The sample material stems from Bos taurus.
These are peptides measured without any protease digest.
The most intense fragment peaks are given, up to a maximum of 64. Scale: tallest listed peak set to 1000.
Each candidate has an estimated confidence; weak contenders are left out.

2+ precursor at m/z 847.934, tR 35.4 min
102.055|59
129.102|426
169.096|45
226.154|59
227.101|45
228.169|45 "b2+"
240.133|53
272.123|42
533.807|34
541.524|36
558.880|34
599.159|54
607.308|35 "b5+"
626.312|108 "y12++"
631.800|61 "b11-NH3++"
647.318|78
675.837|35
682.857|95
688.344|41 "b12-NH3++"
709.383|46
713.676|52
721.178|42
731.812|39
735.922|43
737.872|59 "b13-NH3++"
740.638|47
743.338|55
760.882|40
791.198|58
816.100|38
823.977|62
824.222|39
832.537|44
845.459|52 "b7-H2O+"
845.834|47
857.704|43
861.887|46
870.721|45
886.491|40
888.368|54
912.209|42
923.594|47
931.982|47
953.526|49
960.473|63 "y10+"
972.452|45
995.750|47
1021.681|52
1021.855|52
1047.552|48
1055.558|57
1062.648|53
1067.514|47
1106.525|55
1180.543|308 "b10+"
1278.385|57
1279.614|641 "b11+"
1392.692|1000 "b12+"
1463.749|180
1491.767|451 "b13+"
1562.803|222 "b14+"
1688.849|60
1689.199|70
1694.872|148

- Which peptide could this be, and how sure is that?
  VKDTYKQDSDVLVAGG (prob. 0.98)

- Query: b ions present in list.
  b2, b5, b10, b11, b12, b13 and b14.

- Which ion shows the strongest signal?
  At m/z 1392.692: b12+, corresponding to the first 12 residues (VKDTYKQDSDVL), charge 1+.

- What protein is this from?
  Reticulon (RTN4, F1N405), residues 404 to 419.